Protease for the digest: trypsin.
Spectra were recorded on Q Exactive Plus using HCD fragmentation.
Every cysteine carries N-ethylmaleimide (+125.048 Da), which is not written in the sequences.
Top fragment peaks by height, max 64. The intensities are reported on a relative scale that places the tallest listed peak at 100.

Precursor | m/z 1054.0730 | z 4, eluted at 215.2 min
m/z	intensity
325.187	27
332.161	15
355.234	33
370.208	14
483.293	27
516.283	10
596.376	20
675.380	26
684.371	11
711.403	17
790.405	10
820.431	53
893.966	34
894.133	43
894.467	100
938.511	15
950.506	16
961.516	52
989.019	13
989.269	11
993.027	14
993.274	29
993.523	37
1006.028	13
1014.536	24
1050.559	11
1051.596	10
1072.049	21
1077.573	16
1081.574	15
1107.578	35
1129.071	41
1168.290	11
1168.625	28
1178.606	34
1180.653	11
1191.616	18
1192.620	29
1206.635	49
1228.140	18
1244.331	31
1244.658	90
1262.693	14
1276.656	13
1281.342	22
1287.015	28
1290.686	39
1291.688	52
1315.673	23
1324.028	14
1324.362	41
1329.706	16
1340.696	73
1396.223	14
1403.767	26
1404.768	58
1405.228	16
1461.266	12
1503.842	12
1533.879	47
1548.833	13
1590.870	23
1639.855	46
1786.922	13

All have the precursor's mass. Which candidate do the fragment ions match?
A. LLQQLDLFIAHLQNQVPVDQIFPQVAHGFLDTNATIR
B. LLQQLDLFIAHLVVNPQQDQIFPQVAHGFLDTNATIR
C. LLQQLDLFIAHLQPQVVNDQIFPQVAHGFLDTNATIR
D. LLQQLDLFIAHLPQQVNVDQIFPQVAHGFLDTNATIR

The answer is LLQQLDLFIAHLQPQVVNDQIFPQVAHGFLDTNATIR, option C.

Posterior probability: 0.99
Assigned peaks: 894.47 (y24^3 iso1), 1244.66 (y33^3 iso1), 1340.70 (y24^2), 820.43 (y15^2), 1206.64 (y32^3), 1533.88 (b13), 1639.86 (y15), 894.13 (y24^3), 1129.07 (y20^2), 1107.58 (y10), 893.97 (y16^2), 1178.61 (y21^2), 355.23 (b3), 1244.33 (y33^3), 1168.63 (y31^3 iso1), 1287.02 (y34^3), 325.19 (PQV internal), 483.29 (b4), 675.38 (y6), 1014.54 (y18^2), 1315.67 (y12), 1072.05 (y19^2), 596.38 (b5), 1228.14 (y22^2), 711.40 (b6), 1329.71 (y35^3), 950.51 (y17^2), 1081.57 (y29^3), 370.21 (LQQ internal), 1396.22 (y25-NH3^2), 1786.92 (y16), 1006.03 (y18-NH3^2), 1461.27 (y26^2), 1168.29 (y31^3), 1050.56 (y9), 790.41 (y7)